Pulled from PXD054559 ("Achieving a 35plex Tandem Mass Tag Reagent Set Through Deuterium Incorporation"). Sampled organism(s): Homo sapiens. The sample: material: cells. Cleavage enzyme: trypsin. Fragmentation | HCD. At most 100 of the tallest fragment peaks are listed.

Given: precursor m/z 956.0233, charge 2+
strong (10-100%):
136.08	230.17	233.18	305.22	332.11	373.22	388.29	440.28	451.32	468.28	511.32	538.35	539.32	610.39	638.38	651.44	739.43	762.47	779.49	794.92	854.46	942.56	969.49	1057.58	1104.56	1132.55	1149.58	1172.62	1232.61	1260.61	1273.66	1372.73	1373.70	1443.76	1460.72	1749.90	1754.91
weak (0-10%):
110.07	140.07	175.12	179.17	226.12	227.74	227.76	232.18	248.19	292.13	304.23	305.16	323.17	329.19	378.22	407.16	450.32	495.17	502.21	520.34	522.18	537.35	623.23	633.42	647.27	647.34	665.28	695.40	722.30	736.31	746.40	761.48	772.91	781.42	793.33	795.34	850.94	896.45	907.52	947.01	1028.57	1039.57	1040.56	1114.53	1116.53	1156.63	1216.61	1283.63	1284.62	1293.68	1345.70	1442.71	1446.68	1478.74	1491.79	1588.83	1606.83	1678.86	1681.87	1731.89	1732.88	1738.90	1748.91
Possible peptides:
- [TMTpro]-YAVTDDYQLSK[TMTpro] 99%
Chemical formula: C74[13C]14H137N15[15N]4O27 | Calculated monoisotopic mass: 1910.0282 Da | Error: +2.0 ppm | Explained intensity: 76% | Protein: MAP kinase-activated protein kinase 3 (MAPKAPK3, Q16644) | Stretches of unproven order: none
Matched peaks:
136.08 imm(Y)
292.13 int YQ
305.22 whole tag
332.11 int TDD
407.16 int DYQ
440.28 a1
451.32 y1
468.28 b1
495.17 int TDDY
511.32 a2
520.34 y2-H2O
522.18 int DDYQ
538.35 y2
539.32 b2
610.39 a3
633.42 y3-H2O
638.38 b3
651.44 y3
739.43 b4
761.48 y4-H2O
762.47 y4-NH3
779.49 y4
854.46 b5
942.56 y5
947.01 prec-H2O^2
969.49 b6
1039.57 y6-H2O
1040.56 y6-NH3
1057.58 y6
1104.56 a7
1114.53 b7-H2O
1132.55 b7
1172.62 y7
1232.61 a8
1260.61 b8
1273.66 y8
1345.70 a9
1372.73 y9
1373.70 b9
1442.71 b10-H2O
1443.76 y10
1460.72 b10